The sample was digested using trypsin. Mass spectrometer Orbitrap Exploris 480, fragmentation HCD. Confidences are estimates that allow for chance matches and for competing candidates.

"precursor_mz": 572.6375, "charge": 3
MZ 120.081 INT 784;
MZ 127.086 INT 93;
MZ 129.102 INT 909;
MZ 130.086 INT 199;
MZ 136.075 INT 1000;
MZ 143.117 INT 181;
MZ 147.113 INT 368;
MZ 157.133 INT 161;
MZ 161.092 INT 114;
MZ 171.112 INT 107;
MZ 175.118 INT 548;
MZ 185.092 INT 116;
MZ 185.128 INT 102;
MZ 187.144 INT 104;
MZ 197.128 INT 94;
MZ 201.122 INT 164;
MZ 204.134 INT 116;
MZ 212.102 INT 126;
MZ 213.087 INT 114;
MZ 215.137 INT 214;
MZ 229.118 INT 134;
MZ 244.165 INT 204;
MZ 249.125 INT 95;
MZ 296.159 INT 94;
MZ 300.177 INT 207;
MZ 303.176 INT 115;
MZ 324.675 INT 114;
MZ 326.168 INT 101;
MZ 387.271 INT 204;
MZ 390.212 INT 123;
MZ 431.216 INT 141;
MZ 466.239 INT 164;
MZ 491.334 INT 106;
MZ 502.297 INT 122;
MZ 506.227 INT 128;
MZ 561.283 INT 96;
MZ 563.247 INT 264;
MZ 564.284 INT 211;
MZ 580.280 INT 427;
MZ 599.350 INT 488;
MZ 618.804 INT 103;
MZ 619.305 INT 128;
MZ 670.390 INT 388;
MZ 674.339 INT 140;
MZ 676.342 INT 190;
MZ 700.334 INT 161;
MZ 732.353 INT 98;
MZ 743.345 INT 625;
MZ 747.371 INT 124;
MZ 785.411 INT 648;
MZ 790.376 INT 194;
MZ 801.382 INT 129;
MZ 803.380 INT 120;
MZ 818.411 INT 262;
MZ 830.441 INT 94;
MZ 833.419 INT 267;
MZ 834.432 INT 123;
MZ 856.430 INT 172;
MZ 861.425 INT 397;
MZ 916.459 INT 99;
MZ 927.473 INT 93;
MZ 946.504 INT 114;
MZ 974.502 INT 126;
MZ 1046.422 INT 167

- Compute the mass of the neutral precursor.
  M = (m/z − 1.00728) × 3 = 1714.891 Da.

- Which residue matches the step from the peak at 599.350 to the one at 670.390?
  That is a gap of 71.040, so it matches alanine (A) (residue mass 71.037).

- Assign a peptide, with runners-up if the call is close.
  TKEM[Oxidation]IQAIDAPDIVR
Chance of being right: 0.99

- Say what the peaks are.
    175.12 y1+
  300.18 y5++
  326.17 int PDI
  387.27 y3+
  502.30 y4+
  506.23 b4+
  599.35 y5+
  619.31 b5+
  670.39 y6+
  747.37 b6+
  785.41 y7+
  801.38 b7-NH3+
  818.41 b7+
Further peaks fit a co-eluting peptide: QTLEFHWGK (2+, m/z 573.29): y1+ 147.11, y2+ 204.13, y3+ 390.21, y5+ 674.34, y6+ 803.38, y7+ 916.46